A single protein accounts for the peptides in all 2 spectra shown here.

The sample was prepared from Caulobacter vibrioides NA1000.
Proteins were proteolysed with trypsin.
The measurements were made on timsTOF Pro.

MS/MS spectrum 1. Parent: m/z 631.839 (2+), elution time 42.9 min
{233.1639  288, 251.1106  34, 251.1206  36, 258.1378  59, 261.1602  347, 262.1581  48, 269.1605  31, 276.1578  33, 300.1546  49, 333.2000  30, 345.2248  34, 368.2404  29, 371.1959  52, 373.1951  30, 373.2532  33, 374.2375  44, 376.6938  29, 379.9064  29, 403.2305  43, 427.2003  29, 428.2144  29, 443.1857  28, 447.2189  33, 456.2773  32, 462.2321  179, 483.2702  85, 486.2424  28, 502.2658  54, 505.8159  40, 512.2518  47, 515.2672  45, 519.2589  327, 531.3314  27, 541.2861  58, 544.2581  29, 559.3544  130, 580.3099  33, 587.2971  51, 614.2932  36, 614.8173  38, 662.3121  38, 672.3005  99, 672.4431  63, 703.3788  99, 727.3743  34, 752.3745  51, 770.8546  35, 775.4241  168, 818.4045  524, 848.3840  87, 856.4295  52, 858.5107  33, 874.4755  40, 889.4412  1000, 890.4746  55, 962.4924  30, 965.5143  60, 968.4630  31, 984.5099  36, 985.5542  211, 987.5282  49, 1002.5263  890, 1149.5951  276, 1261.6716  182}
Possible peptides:
  IFIADALGWEK (confidence 0.90)
Fragment annotation:
  889.44 y(8)
  1002.53 y(9)
  818.40 y(7)
  261.16 b(2)
  519.26 y(4)
  233.16 a(2)
  1149.60 y(10)
  462.23 y(3)
  703.38 y(6)
  371.20 int. IADA
  300.15 int. IAD
  987.53 b(9)
  984.51 y(9)-H2O
  276.16 y(2)

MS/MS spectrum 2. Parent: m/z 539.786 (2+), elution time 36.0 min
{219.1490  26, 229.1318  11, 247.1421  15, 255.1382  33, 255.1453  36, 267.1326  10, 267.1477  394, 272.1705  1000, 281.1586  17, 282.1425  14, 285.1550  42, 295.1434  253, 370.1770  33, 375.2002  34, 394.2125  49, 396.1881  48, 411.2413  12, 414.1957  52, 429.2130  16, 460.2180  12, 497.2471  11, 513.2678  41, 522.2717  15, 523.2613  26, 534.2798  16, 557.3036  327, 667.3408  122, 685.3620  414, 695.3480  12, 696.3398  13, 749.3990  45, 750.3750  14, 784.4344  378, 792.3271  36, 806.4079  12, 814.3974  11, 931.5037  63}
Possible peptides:
  FFVQGIDPR (confidence 0.99)
Fragment annotation:
  272.17 y(2)
  685.36 y(6)
  267.15 a(2)
  784.43 y(7)
  557.30 y(5)
  295.14 b(2)
  931.50 y(8)
  414.20 int. QGID
  394.21 b(3)
  285.16 int. VQG
  255.15 y(2)-NH3
  375.20 int. FVQ
  370.18 y(3)-NH3
  219.15 int. FV-CO
  522.27 b(4)
  247.14 int. FV

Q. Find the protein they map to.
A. Tellurium resistance protein terC (CCNA_03796, A0A0H3CD83).

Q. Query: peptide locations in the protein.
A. FFVQGIDPR (193-201), IFIADALGWEK (287-297).

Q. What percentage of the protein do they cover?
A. Residue count: 20 covered of 336 total (6%).